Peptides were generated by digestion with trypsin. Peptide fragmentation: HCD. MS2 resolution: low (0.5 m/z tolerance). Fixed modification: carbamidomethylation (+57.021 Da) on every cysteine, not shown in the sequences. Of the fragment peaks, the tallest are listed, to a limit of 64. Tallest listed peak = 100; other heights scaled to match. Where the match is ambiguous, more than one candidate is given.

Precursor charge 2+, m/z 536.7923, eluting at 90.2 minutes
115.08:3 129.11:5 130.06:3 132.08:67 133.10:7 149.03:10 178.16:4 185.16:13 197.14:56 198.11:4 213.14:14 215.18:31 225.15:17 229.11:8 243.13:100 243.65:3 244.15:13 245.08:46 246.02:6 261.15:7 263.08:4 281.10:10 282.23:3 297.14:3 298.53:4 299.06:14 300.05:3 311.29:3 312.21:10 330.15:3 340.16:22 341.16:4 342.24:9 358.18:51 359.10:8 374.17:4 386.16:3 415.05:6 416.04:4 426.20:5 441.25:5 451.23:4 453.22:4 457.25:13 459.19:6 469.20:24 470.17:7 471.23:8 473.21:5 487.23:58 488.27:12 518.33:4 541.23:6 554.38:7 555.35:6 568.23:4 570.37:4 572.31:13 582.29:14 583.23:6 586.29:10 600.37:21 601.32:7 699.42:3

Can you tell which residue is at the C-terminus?
Leucine or isoleucine [L/I].

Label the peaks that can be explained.
b2: 243.13
y1: 132.08
b4: 487.23
b3: 358.18
a2: 215.18
b4-H2O: 469.20
b3-H2O: 340.16
b5: 600.37
b2-H2O: 225.15
b5-H2O: 582.29
a5: 572.31
b4 13C: 488.27
y5: 586.29
b3 13C: 359.10
b4-H2O 13C: 470.17
y2: 261.15
b5 13C: 601.32
b5-H2O 13C: 583.23
a4: 459.19
y4: 473.21
y3: 374.17
b6: 699.42
a3: 330.15

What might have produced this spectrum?
EIDEIVIEL, 99%

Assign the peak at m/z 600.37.
The ion at m/z 600.37 is b5, corresponding to the first 5 residues (EIDEI), charge 1+.

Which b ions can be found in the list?
b2, b3, b4, b5 and b6.

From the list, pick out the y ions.
y1, y2, y3, y4 and y5.

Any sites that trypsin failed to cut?
None.